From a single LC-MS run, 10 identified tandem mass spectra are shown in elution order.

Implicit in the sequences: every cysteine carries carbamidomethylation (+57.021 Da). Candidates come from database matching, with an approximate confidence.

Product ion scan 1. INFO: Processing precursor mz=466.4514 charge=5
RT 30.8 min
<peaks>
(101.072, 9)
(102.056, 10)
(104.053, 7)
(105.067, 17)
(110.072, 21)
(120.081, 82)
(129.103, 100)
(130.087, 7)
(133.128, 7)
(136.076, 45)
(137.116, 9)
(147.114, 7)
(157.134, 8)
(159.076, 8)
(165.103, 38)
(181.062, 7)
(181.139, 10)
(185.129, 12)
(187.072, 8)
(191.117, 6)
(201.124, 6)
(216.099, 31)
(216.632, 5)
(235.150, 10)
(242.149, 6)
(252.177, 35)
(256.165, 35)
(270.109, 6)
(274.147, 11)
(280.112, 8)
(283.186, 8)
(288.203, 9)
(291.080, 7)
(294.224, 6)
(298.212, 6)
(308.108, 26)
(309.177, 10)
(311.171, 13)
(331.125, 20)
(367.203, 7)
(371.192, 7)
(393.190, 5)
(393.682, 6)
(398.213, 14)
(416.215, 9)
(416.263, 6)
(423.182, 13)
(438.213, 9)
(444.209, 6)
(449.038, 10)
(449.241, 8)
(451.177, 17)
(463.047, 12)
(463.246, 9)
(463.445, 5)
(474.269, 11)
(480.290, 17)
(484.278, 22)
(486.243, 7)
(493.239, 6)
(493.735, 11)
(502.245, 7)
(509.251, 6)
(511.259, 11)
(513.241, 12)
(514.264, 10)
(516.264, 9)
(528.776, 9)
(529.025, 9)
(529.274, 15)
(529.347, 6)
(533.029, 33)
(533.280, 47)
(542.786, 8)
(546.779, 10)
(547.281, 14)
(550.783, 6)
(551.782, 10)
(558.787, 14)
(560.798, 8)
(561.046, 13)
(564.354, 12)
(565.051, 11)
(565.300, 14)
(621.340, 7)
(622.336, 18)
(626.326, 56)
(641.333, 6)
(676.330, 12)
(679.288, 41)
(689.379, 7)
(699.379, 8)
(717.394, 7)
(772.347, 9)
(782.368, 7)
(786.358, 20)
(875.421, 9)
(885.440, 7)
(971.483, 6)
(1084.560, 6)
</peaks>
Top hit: AKERLDEELKIQAQEDREK
Posterior probability: 0.90
Competing matches: n/a
Precursor mass error: +5.4 ppm | Share of listed intensity explained: 22% | Order not shown by the fragments: A1-E8, A13-Q14, R17-E18
Peak identities:
101.07 imm. Q
102.06 imm. E
129.10 y1-H2O
130.09 y1-NH3
147.11 y1
216.63 y3^2
274.15 y4^2
311.17 b3-H2O
438.21 y7^2
463.05 parent-NH3^5
463.25 parent-NH3^5 iso1
463.45 parent-NH3^5 iso2
486.24 b8^2
493.24 y8-H2O^2
493.74 y8-NH3^2
502.25 y8^2
529.27 y4-H2O
542.79 b9^2
547.28 y4
558.79 y9^2
676.33 y5
875.42 y7
971.48 b8
1084.56 b9

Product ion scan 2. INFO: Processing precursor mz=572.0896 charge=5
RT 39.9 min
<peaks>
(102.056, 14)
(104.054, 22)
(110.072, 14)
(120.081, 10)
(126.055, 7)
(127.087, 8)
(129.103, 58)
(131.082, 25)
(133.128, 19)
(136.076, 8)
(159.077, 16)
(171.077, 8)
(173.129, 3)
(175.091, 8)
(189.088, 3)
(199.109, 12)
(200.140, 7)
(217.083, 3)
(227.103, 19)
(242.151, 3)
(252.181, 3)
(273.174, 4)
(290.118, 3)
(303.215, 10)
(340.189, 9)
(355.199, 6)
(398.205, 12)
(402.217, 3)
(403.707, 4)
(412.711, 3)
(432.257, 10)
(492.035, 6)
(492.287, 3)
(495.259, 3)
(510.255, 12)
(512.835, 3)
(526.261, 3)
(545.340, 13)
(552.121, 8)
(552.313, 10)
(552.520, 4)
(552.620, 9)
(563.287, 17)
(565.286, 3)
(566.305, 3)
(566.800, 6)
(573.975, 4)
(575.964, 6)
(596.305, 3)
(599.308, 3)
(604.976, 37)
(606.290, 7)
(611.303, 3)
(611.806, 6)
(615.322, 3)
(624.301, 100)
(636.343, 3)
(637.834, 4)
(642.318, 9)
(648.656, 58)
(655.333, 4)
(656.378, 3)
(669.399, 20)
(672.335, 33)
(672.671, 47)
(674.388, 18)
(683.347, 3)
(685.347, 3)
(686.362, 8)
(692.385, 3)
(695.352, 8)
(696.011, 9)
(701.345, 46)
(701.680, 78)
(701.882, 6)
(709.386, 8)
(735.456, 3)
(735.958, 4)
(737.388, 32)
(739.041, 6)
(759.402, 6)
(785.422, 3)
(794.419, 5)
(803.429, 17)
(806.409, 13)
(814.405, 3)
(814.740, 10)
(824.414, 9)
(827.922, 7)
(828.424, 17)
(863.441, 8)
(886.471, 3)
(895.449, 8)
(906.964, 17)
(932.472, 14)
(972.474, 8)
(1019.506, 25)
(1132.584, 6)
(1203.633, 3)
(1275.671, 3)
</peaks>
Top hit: ESAKPEISAMSAHDKAALSEEELERK
Posterior probability: 0.99
Competing matches: n/a
Precursor mass error: +5.1 ppm | Share of listed intensity explained: 74% | Order not shown by the fragments: E1-S2, A3-K4, P5-E6, R25-K26
Peak identities:
102.06 a1
104.05 imm. M
110.07 imm. H
129.10 y1-H2O
131.08 internal-SA-CO
159.08 internal-SA
189.09 a2
199.11 internal-PE-CO
200.14 internal-AK
217.08 b2
227.10 internal-PE
273.17 y4^2
290.12 internal-SAM
303.22 y2
340.19 internal-PEI
355.20 internal-KPE
398.21 b4-H2O
402.22 y6^2
412.71 b8-H2O^2
432.26 y3
495.26 b5-H2O
510.26 y8^2
545.34 y4
566.80 y9^2
575.96 y15^3
604.98 y16^3
624.30 b6-H2O
637.83 y11^2
648.66 y17^3
656.38 y5-H2O
672.34 y18^3
672.67 y18^3 iso1
674.39 y5
701.35 y19^3
701.68 y19^3 iso1
701.88 y12^2
737.39 b7-H2O
739.04 y20^3
759.40 y13^2
785.42 y6-H2O
803.43 y6
814.41 y22^3
824.41 b8-H2O
827.92 y14^2
863.44 y15^2
895.45 b9-H2O
906.96 y16^2
932.47 y7
972.47 y17^2
1019.51 y8
1132.58 y9
1203.63 y10

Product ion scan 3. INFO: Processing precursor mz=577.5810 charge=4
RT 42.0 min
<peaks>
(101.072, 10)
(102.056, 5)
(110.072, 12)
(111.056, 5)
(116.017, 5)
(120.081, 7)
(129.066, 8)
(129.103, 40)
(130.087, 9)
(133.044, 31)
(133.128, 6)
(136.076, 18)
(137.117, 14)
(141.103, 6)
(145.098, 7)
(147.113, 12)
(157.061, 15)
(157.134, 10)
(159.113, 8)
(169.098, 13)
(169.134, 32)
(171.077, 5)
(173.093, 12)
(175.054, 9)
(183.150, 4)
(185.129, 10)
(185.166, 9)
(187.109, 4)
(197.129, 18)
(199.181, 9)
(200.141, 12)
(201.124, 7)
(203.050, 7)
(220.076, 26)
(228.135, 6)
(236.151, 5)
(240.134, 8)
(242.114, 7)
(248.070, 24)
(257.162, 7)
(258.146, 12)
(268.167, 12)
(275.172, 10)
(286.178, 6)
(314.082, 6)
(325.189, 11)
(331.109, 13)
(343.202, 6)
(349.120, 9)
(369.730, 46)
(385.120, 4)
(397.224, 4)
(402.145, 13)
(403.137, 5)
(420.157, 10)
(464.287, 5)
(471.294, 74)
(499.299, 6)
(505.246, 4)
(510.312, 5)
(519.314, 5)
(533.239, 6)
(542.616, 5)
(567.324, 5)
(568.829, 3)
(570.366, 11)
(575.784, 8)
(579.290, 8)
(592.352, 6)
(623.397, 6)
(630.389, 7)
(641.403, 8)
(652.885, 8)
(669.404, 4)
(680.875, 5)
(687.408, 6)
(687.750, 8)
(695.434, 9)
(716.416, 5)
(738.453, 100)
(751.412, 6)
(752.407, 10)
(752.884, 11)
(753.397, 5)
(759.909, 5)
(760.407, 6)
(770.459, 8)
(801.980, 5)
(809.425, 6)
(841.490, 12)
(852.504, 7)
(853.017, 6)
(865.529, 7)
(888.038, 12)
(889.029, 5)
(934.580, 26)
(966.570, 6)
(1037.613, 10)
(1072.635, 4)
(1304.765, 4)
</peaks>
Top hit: CSTAIATGLKNQKPVPAVPVQK
Posterior probability: 0.99
Competing matches: n/a
Precursor mass error: +7.3 ppm | Share of listed intensity explained: 65% | Order not shown by the fragments: G8-K10, N11-K13, P14-V15, P19-V20
Peak identities:
101.07 imm. Q
129.10 y1-H2O
130.09 y1-NH3
133.04 a1
141.10 internal-PA-CO
145.10 internal-TA-CO
147.11 y1
157.13 internal-AI-CO
169.10 internal-PA
169.13 internal-PV-CO
173.09 internal-TA
185.13 internal-AI
197.13 internal-PV
200.14 internal-VQ-CO
220.08 a2
228.14 internal-VQ
236.15 y4^2
248.07 b2
257.16 y2-H2O
258.15 y2-NH3
268.17 internal-VPA
275.17 y2
286.18 internal-TAI
325.19 internal-PVQ
331.11 b3-H2O
349.12 b3
369.73 y7^2
402.15 b4-H2O
420.16 b4
464.29 internal-PVPAV
471.29 y4
499.30 internal-KNQK
505.25 a5
533.24 b5
570.37 y5
592.35 y17^3
641.40 y6
652.89 y12^2
687.41 y20^3
716.42 y21^3
738.45 y7
801.98 y15^2
852.50 y16^2
888.04 y17^2
934.58 y9
1304.77 y12

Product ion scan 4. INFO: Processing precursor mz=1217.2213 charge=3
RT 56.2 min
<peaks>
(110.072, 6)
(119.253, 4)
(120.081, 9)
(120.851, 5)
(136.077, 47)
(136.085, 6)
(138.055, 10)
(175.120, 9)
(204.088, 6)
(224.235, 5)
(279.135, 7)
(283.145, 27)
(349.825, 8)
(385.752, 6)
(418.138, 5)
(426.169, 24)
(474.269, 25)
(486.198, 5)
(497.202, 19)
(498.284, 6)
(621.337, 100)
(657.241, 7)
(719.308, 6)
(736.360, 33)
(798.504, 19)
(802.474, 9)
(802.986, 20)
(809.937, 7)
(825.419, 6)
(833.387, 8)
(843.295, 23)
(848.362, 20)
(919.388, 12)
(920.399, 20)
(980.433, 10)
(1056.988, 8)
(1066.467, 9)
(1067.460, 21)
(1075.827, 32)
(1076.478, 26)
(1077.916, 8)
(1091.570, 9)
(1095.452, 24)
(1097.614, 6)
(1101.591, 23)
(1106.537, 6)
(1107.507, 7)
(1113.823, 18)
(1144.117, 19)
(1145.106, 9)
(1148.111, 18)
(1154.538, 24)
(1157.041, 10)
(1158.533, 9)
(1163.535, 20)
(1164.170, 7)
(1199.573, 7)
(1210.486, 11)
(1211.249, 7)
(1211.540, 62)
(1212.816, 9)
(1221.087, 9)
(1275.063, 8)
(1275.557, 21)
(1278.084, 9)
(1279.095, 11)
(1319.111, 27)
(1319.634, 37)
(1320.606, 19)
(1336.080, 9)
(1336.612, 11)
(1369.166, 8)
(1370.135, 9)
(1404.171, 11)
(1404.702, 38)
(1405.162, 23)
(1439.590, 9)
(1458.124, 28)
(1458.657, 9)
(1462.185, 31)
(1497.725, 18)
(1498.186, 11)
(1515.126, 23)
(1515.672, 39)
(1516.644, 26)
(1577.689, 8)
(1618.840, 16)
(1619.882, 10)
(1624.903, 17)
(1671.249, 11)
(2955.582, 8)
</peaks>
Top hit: YFDACADAVSKDELQRDKVVEDDEDDFPTTR
Posterior probability: 0.99
Competing matches: n/a
Precursor mass error: +7.1 ppm | Share of listed intensity explained: 37% | Order not shown by the fragments: Y1-D3, A6-D7, A8-V9, S10-K11, D12-D17, V20-E21, E24-D25, P28-T30
Peak identities:
120.08 imm. F
136.08 imm. Y
175.12 y1
283.15 a2
418.14 internal-DACA
426.17 b3
474.27 y4
497.20 b4
621.34 y5
657.24 b5
736.36 y6
833.39 y14^2
843.30 b7
848.36 b15-H2O^2
980.43 y8
1056.99 b18^2
1095.45 y9
1106.54 b19^2
1210.49 y10
1211.54 y20^2
1278.08 b22^2
1319.11 y22^2
1404.17 y24^2
1515.13 b26^2

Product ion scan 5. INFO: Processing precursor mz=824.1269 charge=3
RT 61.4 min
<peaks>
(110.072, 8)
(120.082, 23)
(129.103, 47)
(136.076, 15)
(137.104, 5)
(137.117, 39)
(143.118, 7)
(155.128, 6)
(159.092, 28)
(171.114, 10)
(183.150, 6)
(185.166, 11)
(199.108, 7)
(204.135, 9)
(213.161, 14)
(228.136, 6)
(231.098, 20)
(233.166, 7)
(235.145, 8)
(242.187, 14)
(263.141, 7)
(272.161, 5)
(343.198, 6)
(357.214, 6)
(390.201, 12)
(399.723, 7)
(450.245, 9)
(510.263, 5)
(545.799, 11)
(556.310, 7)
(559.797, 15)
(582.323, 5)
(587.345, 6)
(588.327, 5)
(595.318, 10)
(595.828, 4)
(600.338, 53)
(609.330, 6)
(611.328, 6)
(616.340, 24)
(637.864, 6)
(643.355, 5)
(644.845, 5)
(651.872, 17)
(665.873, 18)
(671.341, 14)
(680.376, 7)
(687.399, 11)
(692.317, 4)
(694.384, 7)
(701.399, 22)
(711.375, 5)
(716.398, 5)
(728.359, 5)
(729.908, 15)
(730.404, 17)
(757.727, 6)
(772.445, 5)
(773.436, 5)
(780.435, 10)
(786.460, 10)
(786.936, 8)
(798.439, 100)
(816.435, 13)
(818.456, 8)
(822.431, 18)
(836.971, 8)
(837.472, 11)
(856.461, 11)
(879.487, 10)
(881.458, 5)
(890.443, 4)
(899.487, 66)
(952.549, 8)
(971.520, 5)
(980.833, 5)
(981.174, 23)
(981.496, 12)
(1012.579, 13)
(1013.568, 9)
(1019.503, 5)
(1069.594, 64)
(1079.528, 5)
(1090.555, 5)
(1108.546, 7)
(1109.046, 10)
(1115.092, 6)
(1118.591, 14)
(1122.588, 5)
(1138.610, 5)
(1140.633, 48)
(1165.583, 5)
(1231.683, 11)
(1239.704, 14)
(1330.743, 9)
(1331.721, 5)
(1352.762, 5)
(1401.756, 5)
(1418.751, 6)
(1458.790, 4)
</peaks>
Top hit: LKDQADGKYVLVAGITPTPLGEGK
Posterior probability: 0.99
Competing matches: n/a
Precursor mass error: +4.4 ppm | Share of listed intensity explained: 62% | Order not shown by the fragments: L1-K2, Q4-A5, P17-T18, P19-L20, G21-E22, G23-K24
Peak identities:
129.10 y1-H2O
136.08 imm. Y
143.12 internal-VA-CO
171.11 internal-VA
185.17 internal-VL-CO
199.11 internal-TP
204.14 y2
213.16 internal-VL
228.14 internal-VAG
235.15 internal-YV-CO
242.19 b2
263.14 internal-YV
272.16 internal-GIT
343.20 internal-AGIT
357.21 b3
390.20 y4
399.72 y8^2
450.25 y9^2
510.26 b9^2
556.31 b5
559.80 b10^2
582.32 y6-H2O
600.34 y6
616.34 b11^2
665.87 b12^2
671.34 b6
701.40 b13^2
728.36 b7
729.91 b14^2
730.40 b14^2 iso1
780.44 y8-H2O
798.44 y8
818.46 parent-NH3^3
836.97 b16^2
837.47 b16^2 iso1
856.46 b8
899.49 y9
1012.58 y10
1069.59 y11
1115.09 y22^2
1118.59 b10
1140.63 y12
1231.68 b11
1239.70 y13
1330.74 b12
1458.79 b14

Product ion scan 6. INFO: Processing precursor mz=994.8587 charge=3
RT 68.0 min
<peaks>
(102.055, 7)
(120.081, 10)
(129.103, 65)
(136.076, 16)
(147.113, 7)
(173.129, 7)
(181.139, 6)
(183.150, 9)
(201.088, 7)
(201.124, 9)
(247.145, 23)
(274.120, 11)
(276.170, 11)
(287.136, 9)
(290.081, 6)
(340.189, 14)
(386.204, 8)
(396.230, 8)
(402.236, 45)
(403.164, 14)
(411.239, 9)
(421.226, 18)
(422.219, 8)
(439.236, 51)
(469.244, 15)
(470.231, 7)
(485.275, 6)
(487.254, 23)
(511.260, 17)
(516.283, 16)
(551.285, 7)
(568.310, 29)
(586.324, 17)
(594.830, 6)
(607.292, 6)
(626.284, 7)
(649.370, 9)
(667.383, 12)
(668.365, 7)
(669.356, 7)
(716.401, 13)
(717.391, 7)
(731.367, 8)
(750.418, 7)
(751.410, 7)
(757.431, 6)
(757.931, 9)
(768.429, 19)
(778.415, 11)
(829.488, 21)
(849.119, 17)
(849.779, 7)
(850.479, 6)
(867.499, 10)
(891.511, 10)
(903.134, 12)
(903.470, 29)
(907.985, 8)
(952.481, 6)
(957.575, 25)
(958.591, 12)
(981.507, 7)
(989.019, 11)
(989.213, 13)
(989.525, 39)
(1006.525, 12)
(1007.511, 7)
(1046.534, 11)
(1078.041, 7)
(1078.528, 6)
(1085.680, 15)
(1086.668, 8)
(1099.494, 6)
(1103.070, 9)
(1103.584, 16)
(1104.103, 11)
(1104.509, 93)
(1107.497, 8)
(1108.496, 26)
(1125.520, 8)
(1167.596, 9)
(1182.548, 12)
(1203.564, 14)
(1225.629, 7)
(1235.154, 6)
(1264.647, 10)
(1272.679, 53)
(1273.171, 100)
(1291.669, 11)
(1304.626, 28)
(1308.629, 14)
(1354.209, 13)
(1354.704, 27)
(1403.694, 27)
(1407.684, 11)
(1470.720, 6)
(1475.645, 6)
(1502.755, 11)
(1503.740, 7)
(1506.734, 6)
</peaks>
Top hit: KFYPLEIDYGQDEEAVKKLTVNPGTK
Posterior probability: 0.99
Competing matches: n/a
Precursor mass error: +5.2 ppm | Share of listed intensity explained: 46% | Order not shown by the fragments: K1-F2, P4-L5, Y9-D12, E13-V16, T20-V21, P23-T25
Peak identities:
102.06 imm. E
120.08 imm. F
129.10 y1-H2O
136.08 imm. Y
147.11 y1
276.17 b2
340.19 internal-PLE
402.24 y4
411.24 a3
421.23 b3-H2O
439.24 b3
516.28 y5
649.37 b5
716.40 y7
731.37 internal-PLEIDY
750.42 a6
757.43 y14^2
757.93 y14^2 iso1
778.42 b6
829.49 y8
891.51 b7
903.13 y24^3
903.47 y24^3 iso1
957.58 y9
989.02 y18^2
1006.53 b8
1046.53 y19^2
1085.68 y10
1103.07 y20^2
1167.60 y21^2
1225.63 b21-NH3^2
1272.68 y23^2
1273.17 y23^2 iso1
1354.21 y24^2
1354.70 y24^2 iso1

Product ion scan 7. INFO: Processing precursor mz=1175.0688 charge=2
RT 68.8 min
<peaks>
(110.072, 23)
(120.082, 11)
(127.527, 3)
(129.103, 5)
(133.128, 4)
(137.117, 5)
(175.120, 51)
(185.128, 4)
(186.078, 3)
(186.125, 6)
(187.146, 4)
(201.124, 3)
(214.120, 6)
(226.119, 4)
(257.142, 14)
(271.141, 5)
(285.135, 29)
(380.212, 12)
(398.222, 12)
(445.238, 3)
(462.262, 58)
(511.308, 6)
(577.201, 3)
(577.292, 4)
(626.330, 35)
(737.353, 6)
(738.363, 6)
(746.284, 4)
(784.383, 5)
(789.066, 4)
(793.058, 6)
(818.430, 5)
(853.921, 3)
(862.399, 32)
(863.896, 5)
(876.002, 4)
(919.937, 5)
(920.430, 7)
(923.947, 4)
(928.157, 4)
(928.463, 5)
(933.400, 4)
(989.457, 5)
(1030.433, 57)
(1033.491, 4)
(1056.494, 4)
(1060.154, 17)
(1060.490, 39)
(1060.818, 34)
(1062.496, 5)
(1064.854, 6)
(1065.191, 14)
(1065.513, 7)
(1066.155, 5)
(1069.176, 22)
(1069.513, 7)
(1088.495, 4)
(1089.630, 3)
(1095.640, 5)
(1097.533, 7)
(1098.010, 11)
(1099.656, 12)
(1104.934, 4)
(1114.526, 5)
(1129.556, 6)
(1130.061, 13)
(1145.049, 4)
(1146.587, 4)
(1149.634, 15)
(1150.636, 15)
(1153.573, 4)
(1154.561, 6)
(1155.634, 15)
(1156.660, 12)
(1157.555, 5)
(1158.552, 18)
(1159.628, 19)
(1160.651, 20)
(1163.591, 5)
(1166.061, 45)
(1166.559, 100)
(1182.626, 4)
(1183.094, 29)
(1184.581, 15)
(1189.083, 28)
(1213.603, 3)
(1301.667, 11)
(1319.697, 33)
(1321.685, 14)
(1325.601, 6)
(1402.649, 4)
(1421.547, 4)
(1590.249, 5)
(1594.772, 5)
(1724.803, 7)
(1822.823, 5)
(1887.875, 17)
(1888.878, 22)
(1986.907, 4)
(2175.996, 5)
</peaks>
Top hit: HFILDECDKMLEQLDMRR
Posterior probability: 0.99
Competing matches: n/a
Precursor mass error: +6.6 ppm | Share of listed intensity explained: 50% | Order not shown by the fragments: H1-F2, C7-D8, K9-L11, Q13-L14, M16-R17
Peak identities:
110.07 imm. H
120.08 imm. F
175.12 y1
257.14 a2
285.14 b2
380.21 b3-H2O
398.22 b3
445.24 y3-NH3
462.26 y3
511.31 b4
577.29 y4
626.33 b5
737.35 b6-H2O
818.43 y6
862.40 y13^2
1030.43 b8
1097.53 y17-H2O^2
1098.01 y17-NH3^2
1166.06 parent-H2O^2
1166.56 parent-NH3^2
1301.67 y10-H2O
1319.70 y10
1402.65 b11
1594.77 y12
1887.88 b15
1888.88 b15 iso1

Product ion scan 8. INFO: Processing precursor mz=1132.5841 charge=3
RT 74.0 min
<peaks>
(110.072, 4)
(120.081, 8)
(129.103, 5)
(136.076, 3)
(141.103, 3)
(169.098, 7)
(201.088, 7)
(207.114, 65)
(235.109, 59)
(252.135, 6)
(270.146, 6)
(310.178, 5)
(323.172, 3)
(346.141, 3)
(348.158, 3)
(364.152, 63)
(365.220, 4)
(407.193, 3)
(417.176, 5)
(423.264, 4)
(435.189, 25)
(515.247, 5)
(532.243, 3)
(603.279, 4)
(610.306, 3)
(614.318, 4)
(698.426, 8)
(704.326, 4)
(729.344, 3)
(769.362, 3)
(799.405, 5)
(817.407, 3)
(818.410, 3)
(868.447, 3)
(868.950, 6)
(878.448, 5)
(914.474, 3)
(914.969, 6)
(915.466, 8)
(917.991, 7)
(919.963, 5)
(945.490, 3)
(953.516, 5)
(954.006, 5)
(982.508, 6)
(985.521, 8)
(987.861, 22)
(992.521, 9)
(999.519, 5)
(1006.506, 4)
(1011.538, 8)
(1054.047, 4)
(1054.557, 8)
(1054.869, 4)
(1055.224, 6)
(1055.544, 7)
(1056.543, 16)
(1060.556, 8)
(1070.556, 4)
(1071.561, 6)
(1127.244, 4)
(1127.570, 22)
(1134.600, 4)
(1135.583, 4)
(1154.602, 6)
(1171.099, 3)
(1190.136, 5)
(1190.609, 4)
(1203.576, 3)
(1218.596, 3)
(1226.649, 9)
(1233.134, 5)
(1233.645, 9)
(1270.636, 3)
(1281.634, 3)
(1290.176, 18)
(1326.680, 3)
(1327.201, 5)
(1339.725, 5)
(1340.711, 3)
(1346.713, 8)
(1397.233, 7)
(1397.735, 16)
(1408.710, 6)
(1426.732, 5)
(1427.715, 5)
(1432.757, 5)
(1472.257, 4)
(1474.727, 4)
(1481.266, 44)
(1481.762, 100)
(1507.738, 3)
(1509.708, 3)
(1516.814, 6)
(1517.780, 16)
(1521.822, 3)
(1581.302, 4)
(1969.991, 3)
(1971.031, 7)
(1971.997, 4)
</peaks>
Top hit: SFEAPATINSASLHPEKEFLVAGGEDFKLYK
Posterior probability: 0.99
Competing matches: n/a
Precursor mass error: +6.5 ppm | Share of listed intensity explained: 72% | Order not shown by the fragments: S1-F2, S10-L13, P15-F19, G24-D26, F27-K28, Y30-K31
Peak identities:
110.07 imm. H
120.08 imm. F
129.10 y1-H2O
136.08 imm. Y
141.10 internal-AP-CO
169.10 internal-AP
201.09 internal-EA
207.11 a2
235.11 b2
252.14 internal-PAT-H2O
270.15 internal-PAT
310.18 y2
346.14 b3-H2O
348.16 internal-FEA
364.15 b3
407.19 a4
417.18 b4-H2O
423.26 y3
435.19 b4
532.24 b5
603.28 b6
698.43 y5
704.33 b7
799.41 b8-H2O
817.41 b8
818.41 b8 iso1
985.52 y17^2
999.52 y8
1011.54 y28^3
1054.05 y18^2
1054.56 y18^2 iso1
1056.54 y9
1127.57 y10
1190.61 b23-NH3^2
1218.60 b24-H2O^2
1226.65 y11
1233.13 y22^2
1233.65 y22^2 iso1
1281.63 y23-NH3^2
1290.18 y23^2
1339.73 y12
1346.71 y24^2
1397.23 y25^2
1397.74 y25^2 iso1
1408.71 b14-H2O
1432.76 y26^2
1472.26 y27-H2O^2
1481.27 y27^2
1481.76 y27^2 iso1
1516.81 y28^2
1581.30 y29^2

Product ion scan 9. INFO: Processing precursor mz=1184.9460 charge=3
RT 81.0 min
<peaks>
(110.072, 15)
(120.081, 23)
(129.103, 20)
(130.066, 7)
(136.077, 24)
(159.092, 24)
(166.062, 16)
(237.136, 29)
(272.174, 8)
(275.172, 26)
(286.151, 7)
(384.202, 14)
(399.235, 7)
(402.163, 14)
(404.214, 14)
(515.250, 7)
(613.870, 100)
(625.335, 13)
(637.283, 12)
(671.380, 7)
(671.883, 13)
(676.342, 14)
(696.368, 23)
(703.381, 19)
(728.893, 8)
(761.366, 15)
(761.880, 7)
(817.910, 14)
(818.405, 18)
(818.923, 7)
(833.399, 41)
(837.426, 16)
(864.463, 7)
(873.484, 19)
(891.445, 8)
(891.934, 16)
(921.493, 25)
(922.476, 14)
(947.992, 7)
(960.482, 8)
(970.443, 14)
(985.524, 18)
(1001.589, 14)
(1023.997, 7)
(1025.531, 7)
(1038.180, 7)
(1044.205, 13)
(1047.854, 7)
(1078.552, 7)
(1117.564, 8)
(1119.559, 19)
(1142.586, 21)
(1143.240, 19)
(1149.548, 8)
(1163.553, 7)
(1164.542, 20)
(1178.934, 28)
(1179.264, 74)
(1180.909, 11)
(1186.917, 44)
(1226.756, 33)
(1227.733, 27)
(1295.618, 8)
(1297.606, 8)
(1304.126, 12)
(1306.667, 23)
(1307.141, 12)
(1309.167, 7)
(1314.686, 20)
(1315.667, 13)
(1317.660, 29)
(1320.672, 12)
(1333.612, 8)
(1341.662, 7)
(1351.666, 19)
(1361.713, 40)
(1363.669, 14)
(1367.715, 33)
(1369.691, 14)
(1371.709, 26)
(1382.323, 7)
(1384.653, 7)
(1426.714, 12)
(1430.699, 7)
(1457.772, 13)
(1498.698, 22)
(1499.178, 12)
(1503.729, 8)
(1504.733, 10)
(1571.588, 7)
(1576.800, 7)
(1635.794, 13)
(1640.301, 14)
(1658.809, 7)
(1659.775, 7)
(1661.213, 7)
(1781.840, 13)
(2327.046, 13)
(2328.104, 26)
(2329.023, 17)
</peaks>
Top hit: ERIPEAPAGPPSDFGLFLSDDDPKKGIWLEAGK
Posterior probability: 0.99
Competing matches: n/a
Precursor mass error: +6.3 ppm | Share of listed intensity explained: 38% | Order not shown by the fragments: E1-R2, P4-E5, P7-A8, P10-D13, F14-G15, S19-D20, P23-K24, G26-I27, W28-L29, A31-K33
Peak identities:
120.08 imm. F
129.10 y1-H2O
159.09 imm. W
275.17 y3
286.15 b2
399.24 b3
404.21 y4
613.87 y11^2
625.34 b5
671.38 y12^2
696.37 b6
703.38 y6
728.89 y13^2
761.37 b15^2
817.91 b16^2
818.41 b16^2 iso1
864.46 b8
873.48 y8
891.45 b17^2
921.49 b9
947.99 b18^2
1001.59 y9
1178.93 parent-H2O^3
1179.26 parent-NH3^3
1317.66 b13
1371.71 y26-H2O^2
1503.73 b15-H2O
1504.73 b15-NH3
1658.81 y15
2327.05 b22

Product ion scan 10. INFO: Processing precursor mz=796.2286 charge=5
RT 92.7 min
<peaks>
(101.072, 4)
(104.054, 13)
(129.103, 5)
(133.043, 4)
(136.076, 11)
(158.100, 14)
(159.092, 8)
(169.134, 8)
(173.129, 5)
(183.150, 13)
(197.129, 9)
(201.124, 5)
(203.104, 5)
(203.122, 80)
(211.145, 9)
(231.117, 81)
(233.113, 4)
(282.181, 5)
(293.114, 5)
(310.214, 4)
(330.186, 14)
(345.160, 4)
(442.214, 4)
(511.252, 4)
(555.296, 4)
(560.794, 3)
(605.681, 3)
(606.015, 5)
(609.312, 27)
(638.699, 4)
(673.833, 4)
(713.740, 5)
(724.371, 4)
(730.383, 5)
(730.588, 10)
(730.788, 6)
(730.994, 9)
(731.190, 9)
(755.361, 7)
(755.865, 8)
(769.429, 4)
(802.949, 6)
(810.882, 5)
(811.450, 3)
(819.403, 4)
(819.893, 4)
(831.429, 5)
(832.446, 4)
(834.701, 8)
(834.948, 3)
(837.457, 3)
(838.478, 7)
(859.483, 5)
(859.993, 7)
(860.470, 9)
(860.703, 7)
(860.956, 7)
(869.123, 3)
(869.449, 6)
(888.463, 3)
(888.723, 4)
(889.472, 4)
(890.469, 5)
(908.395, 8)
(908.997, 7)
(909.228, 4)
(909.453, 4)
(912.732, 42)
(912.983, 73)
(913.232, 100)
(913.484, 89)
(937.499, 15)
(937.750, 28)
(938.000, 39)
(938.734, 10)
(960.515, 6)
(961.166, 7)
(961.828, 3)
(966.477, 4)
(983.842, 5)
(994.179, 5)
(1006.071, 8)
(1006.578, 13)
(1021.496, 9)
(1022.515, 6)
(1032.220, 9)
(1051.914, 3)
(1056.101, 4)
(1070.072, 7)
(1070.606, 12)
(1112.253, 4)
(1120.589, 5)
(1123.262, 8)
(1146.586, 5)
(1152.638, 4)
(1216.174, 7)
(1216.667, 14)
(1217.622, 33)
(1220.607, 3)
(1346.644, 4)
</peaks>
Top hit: MVVPLACLLTPLKERPDLPPVQYEPVLCSRPTCK
Posterior probability: 0.90
Competing matches: n/a
Precursor mass error: +6.4 ppm | Share of listed intensity explained: 33% | Order not shown by the fragments: M1-V2, P4-L5, A6-L9, P11-L12, K13-D17, L18-V21, C28-K34
Peak identities:
101.07 imm. Q
104.05 imm. M
129.10 y1-H2O
133.04 imm. C(cam)
136.08 imm. Y
203.12 a2
231.12 b2
282.18 internal-PLA
310.21 internal-VPL
330.19 b3
345.16 internal-LAC
442.21 internal-PLAC
511.25 y8^2
555.30 internal-PLACL
560.79 y9^2
609.31 y10^2
673.83 y11^2
755.36 y12^2
755.87 y12^2 iso1
810.88 y13-NH3^2
819.40 y13^2
890.47 y22^3
908.40 y7
960.52 y24^3
994.18 y25^3
1021.50 y8
1022.52 y17^2
1146.59 y29^3
1217.62 y10
1346.64 y11

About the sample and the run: This one is from Homo sapiens. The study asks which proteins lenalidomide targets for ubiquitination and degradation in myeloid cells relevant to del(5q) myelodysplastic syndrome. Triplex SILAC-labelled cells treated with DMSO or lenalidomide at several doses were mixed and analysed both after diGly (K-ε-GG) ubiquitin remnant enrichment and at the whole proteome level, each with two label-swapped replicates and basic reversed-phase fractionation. Sample conditions: extract: whole proteome; method: triplex SILAC (light/medium/heavy), basic reversed-phase fractionation, Q Exactive; silac mix: light DMSO, medium lenalidomide 1 uM, heavy lenalidomide 10 uM; fraction: 13. The proteins had been digested by trypsin. Note that fragmentation was by HCD.